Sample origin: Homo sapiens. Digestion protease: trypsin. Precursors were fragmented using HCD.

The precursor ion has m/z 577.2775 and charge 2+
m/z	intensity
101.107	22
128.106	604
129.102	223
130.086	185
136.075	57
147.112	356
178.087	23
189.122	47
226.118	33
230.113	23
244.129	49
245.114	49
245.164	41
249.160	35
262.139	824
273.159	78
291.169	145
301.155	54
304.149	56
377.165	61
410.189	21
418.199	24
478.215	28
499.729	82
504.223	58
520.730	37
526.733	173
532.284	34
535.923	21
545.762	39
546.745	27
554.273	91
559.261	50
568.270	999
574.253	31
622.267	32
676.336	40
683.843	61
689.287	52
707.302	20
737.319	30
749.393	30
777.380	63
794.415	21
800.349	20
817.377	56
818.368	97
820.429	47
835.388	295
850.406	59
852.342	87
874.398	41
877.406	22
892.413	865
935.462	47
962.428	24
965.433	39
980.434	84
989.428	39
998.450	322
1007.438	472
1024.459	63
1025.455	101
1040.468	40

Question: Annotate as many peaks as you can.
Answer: 101.107 is imm K, 128.106 is a1, 129.102 is y1-H2O, 130.086 is y1-NH3, 136.075 is imm Y, 147.112 is y1, 244.129 is y2-H2O, 245.114 is y2-NH3, 262.139 is y2, 291.169 is a2, 301.155 is b2-H2O, 377.165 is y3, 418.199 is y8(2+), 478.215 is y4, 499.729 is y9(2+), 504.223 is b9(2+), 532.284 is b4, 568.270 is precursor-H2O(2+), 622.267 is y6, 676.336 is b6, 749.393 is a7, 777.380 is b7, 817.377 is y8-H2O, 818.368 is y8-NH3, 835.388 is y8, 874.398 is b8-H2O, 892.413 is b8, 980.434 is y9-H2O, 989.428 is b9-H2O, 998.450 is y9, 1007.438 is b9

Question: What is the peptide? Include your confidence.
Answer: [+42.0106]-LYGRGSTDDK (0.99)

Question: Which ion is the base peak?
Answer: The signal at m/z 568.270 is annotated precursor-H2O(2+): the whole peptide after loss of water.